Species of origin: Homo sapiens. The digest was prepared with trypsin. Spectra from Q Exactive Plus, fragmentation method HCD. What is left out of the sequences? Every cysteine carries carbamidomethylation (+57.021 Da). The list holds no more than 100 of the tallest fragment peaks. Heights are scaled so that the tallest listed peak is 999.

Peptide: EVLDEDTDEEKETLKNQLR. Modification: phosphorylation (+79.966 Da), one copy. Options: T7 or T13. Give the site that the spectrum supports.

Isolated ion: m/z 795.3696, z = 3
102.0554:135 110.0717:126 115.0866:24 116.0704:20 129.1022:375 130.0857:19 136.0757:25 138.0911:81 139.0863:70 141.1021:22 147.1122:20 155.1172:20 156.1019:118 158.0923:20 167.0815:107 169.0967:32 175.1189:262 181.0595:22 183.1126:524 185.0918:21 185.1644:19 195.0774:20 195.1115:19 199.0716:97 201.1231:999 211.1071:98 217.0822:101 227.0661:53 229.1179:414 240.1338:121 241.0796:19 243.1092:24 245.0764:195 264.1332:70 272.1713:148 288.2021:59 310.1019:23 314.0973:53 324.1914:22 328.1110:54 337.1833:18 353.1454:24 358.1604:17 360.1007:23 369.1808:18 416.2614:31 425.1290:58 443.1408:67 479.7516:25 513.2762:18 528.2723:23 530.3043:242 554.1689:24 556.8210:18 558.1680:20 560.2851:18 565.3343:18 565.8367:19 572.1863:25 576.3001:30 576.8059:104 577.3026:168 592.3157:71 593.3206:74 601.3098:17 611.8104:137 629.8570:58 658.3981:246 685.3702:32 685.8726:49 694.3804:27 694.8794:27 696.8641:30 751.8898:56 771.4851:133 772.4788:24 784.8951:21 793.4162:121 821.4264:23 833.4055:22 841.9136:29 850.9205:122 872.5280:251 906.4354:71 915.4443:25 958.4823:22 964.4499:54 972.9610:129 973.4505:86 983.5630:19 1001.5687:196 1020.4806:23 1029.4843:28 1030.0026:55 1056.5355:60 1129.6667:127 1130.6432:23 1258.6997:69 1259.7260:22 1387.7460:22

T7 is the modified position, so the peptide reads EVLDEDT[Phospho]DEEKETLKNQLR. Agreement with y7 at 872.5280, y8 at 1001.5687 and y9 at 1129.6667 is found for T7 but not for T13.

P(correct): 99%
Fragment annotation:
* 201.12 = a2
* 229.12 = b2
* 175.12 = y1
* 872.53 = y7
* 658.40 = y5
* 530.30 = y4
* 1001.57 = y8
* 245.08 = internal DE
* 102.06 = a1
* 771.49 = y6
* 972.96 = y16-H3PO4(2+)
* 1129.67 = y9
* 850.92 = y14-H3PO4(2+)
* 793.42 = y13-H3PO4(2+)
* 217.08 = internal DE-CO
* 211.11 = b2-H2O
* 1258.70 = y10
* 288.20 = y2
* 629.86 = y10(2+)
* 751.89 = y12(2+)
* 227.07 = internal DE-H2O
* 685.87 = y11-NH3(2+)
* 685.37 = y11-H2O(2+)
* 416.26 = y3
* 694.88 = y11(2+) iso1
* 694.38 = y11(2+)
* 915.44 = y15-H3PO4(2+)
* 243.11 = internal NQ
* 360.10 = internal DED
* 324.19 = b3-H2O
* 1387.75 = y11
* 158.09 = y1-NH3
* 983.56 = y8-H2O
* 565.84 = y9(2+) iso1
* 565.33 = y9(2+)
* 556.82 = y9-NH3(2+)
* 513.28 = y4-NH3
* 358.16 = internal LDE